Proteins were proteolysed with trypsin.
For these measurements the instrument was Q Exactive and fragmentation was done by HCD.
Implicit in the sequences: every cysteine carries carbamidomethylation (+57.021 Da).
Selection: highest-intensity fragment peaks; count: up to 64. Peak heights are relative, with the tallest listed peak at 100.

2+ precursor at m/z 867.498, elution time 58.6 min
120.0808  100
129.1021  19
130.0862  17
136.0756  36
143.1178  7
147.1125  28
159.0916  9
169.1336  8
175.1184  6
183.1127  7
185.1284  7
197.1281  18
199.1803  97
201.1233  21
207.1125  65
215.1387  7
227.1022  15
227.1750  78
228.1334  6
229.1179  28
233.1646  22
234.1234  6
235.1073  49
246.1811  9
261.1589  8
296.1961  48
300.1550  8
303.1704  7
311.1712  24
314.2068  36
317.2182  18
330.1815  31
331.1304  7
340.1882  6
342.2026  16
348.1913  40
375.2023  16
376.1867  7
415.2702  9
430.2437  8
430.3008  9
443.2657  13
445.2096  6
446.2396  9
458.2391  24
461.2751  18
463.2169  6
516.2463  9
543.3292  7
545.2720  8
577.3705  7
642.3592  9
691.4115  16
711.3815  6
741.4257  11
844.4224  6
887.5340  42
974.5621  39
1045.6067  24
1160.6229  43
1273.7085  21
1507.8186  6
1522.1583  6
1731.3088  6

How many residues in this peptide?
Its length is 16 residues.

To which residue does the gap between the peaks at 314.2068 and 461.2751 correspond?
For a gap of 147.0683, the match is phenylalanine (F), with residue mass 147.0684.

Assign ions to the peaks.
- 147.11: y1
- 246.18: y2
- 317.22: y3
- 430.30: y4
- 577.37: y5
- 691.41: y6
- 887.53: y8
- 974.56: y9
- 1045.61: y10
- 1160.62: y11
- 1273.71: y12
- 1507.82: y14
- 227.18: b2
- 314.21: b3
- 461.28: b4
- 129.10: y1-H2O
- 130.09: y1-NH3
- 296.20: b3-H2O
- 443.27: b4-H2O
- 199.18: a2
- 169.13: int. PV-CO
- 183.11: int. LS-H2O
- 185.13: int. LA
- 197.13: int. PV
- 201.12: int. LS
- 207.11: int. SF-CO
- 229.12: int. LD
- 233.16: int. FL-CO
- 235.11: int. SF
- 261.16: int. FL
- 300.16: int. LDA
- 311.17: int. PVN
- 330.18: int. LSF-H2O
- 348.19: int. LSF
- 375.20: int. NFL
- 376.19: int. FLD
- 446.24: int. NFLA
- 458.24: int. PVNF
- 463.22: int. SFLD
- 642.36: int. PVNFLA
- 120.08: immonium F

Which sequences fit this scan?
LLSFLDASPVNFLAVK (confidence 99%)

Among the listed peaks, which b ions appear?
b2, b3 and b4.